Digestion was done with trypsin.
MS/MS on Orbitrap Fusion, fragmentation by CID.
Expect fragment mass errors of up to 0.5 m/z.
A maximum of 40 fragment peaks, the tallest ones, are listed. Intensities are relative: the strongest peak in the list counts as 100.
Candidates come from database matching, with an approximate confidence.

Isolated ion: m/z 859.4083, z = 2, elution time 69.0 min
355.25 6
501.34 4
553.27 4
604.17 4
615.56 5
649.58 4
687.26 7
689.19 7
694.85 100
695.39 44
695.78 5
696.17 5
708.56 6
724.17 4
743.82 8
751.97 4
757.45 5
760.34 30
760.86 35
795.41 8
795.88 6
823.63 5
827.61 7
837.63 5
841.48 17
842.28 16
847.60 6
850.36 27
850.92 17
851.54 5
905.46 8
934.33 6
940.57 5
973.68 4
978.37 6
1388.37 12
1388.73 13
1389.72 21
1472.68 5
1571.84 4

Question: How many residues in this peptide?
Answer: It has 15 residues.

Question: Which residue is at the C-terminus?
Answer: Lysine, written K.

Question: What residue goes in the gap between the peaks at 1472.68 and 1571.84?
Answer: A difference of 99.16 is observed; it matches valine (V), residue mass 99.07.

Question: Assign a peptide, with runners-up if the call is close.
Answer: VVMPQEEC(cam)DEAAIVK
Conf.: near certain

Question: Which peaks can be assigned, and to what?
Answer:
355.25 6 unknown
501.34 4 y5
553.27 4 unknown
604.17 4 unknown
615.56 5 unknown
649.58 4 unknown
687.26 7 unknown
689.19 7 unknown
694.85 100 y12^2
695.39 44 unknown
695.78 5 unknown
696.17 5 unknown
708.56 6 unknown
724.17 4 unknown
743.82 8 unknown
751.97 4 unknown
757.45 5 unknown
760.34 30 y13^2
760.86 35 unknown
795.41 8 b7-H2O
795.88 6 unknown
823.63 5 unknown
827.61 7 unknown
837.63 5 unknown
841.48 17 unknown
842.28 16 unknown
847.60 6 unknown
850.36 27 parent-H2O^2
850.92 17 unknown
851.54 5 unknown
905.46 8 y8
934.33 6 unknown
940.57 5 unknown
973.68 4 unknown
978.37 6 unknown
1388.37 12 unknown
1388.73 13 y12
1389.72 21 unknown
1472.68 5 b13
1571.84 4 b14

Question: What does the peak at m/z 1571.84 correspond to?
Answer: The signal at m/z 1571.84 corresponds to b14, namely the first 14 residues (VVMPQEECDEAAIV), charge 1+.

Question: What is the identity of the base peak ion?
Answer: Identity of m/z 694.85: y12^2 - the last 12 residues (PQEECDEAAIVK), charge 2+.